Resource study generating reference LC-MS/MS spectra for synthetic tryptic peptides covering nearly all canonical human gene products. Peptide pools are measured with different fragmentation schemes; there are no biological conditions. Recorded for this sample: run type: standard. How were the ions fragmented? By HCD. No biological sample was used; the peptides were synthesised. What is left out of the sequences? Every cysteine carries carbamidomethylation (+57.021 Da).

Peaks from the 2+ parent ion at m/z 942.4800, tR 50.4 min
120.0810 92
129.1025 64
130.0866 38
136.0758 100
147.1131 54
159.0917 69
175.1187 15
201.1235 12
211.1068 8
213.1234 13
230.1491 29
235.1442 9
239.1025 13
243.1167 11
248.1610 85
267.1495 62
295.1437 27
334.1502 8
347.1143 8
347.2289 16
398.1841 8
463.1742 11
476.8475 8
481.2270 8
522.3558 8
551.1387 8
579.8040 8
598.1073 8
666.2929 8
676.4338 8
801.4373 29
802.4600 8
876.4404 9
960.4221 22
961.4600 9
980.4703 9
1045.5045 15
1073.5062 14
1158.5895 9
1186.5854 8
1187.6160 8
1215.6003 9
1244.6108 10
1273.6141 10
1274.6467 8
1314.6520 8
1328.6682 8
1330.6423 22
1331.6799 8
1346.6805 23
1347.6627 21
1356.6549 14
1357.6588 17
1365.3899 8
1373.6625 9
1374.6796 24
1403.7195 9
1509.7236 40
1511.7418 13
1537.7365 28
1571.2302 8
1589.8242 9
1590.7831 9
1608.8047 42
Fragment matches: {"y(1)": 147.1131, "y(2)": 248.1610, "y(3)": 347.2289, "y(11)": 1403.7195, "y(12)": 1589.8242, "b(2)": 295.1437, "b(3)": 481.2270, "b(6)": 960.4221, "b(7)": 1073.5062, "b(8)": 1186.5854, "b(9)": 1273.6141, "b(10)": 1374.6796, "b(11)": 1537.7365, "y(1)-H2O": 129.1025, "y(1)-NH3": 130.0866, "y(2)-H2O": 230.1491, "b(10)-H2O": 1356.6549, "b(10)-NH3": 1357.6588, "a(2)": 267.1495, "a(7)": 1045.5045, "a(8)": 1158.5895, "a(10)": 1346.6805, "int. LS": 201.1235, "F immonium": 120.0810, "Y immonium": 136.0758, "W immonium": 159.0917}
Call: FFWCYRLLSTYVTK (confidence 99%)
Mods: only the fixed ones | Elemental formula: C92H130N20O21S | Intensity explained: 65% | Backbone bonds with an ion: 10 of 13 | Precursor neutral mass: 1882.945 Da